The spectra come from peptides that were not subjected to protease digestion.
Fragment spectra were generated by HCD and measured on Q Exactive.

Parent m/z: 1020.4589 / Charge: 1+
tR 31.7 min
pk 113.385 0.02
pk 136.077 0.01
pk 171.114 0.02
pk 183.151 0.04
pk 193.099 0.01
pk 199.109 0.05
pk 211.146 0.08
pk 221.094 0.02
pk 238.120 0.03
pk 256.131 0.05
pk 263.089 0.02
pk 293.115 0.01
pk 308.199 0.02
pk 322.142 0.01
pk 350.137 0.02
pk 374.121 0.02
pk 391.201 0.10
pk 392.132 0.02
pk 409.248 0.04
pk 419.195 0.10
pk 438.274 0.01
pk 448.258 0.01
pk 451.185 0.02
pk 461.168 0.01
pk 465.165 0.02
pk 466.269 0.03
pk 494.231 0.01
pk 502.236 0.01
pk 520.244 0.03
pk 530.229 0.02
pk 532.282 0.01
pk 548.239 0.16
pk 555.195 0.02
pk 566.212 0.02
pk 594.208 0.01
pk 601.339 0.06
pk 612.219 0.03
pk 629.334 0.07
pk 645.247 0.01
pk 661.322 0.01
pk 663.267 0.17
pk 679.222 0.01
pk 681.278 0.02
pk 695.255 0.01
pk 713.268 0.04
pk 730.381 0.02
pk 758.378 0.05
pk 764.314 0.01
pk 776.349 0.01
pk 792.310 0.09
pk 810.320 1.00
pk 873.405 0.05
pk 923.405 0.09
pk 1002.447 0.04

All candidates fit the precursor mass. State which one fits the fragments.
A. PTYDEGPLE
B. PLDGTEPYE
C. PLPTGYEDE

C; PLPTGYEDE. b and y ions matched: 4 for A, 4 for B and 14 for C.

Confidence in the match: 0.99
Identified fragments:
263.089  y2
392.132  y3
555.195  y4
612.219  y5
713.268  y6
810.320  y7
923.405  y8
211.146  b2
308.199  b3
409.248  b4
466.269  b5
629.334  b6
758.378  b7
873.405  b8
374.121  y3-H2O
594.208  y5-H2O
695.255  y6-H2O
792.310  y7-H2O
448.258  b5-H2O
183.151  a2
438.274  a5
601.339  a6
730.381  a7
1002.447  precursor-H2O
171.114  int(PT-CO)
193.099  int(GY-CO)
199.109  int(PT)
221.094  int(GY)
238.120  int(PTG-H2O)
256.131  int(PTG)
293.115  int(YE)
322.142  int(TGY)
350.137  int(GYE)
419.195  int(PTGY)
451.185  int(TGYE)
465.165  int(GYED)
548.239  int(PTGYE)
663.267  int(PTGYED)
136.077  Y immonium